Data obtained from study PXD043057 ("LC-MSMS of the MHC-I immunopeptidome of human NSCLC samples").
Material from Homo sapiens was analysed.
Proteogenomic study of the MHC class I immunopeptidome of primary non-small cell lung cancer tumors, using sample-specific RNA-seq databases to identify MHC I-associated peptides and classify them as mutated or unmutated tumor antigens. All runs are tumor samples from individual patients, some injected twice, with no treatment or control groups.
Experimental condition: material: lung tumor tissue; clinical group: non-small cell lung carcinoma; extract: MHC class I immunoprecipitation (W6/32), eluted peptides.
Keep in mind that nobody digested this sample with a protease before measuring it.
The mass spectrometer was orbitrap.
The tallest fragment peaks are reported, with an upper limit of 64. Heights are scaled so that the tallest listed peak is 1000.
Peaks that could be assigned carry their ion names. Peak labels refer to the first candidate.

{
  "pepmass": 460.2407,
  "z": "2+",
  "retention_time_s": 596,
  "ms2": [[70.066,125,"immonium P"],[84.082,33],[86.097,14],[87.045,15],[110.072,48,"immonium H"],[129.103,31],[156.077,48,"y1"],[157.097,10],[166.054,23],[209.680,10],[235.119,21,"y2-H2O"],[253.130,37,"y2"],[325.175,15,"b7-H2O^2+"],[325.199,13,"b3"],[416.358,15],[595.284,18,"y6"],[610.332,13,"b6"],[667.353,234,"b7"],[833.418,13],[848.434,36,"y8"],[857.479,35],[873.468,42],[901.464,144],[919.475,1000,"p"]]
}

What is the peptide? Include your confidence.
APRPSTGPH
Estimated probability: 0.99
Other candidates: nothing close